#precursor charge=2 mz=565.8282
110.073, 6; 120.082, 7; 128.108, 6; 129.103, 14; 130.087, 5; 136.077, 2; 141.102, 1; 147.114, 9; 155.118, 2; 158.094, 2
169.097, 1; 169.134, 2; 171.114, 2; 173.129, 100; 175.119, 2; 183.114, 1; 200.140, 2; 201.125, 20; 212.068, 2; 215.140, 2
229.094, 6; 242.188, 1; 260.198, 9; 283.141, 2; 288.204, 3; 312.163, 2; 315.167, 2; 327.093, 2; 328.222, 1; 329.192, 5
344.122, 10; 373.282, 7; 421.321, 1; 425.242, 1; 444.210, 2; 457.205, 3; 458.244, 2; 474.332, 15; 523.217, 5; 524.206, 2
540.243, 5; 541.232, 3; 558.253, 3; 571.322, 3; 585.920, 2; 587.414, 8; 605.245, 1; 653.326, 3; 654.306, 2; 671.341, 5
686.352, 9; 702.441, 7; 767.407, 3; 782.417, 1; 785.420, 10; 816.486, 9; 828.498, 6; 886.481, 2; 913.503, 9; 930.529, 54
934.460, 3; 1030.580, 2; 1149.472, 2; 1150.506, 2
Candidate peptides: {"TVNNDITLLK": "very high"}
Calculated monoisotopic mass: 1129.6343 Da; Precursor mass error: +6.7 ppm; Bonds covered: 8 of 9; Precursor neutral mass: 1129.642 Da; Order taken from the database: T1-V2
Peak labels: 173.129 a2+, 930.529 y8+, 201.125 b2+, 474.332 y4+, 129.103 y1-H2O+, 344.122 int(NND), 147.114 y1+, 816.486 y7+, 913.503 y8-NH3+, 260.198 y2+, 587.414 y5+, 702.441 y6+, 373.282 y3+, 229.094 int(NN), 130.087 y1-NH3+, 457.205 int(NNDI), 215.140 int(IT), 315.167 b3+, 444.210 int(NDIT), 242.188 y2-H2O+, 328.222 int(ITL), 183.114 b2-H2O+

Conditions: The sample originates from Homo sapiens. The fragments were produced by HCD.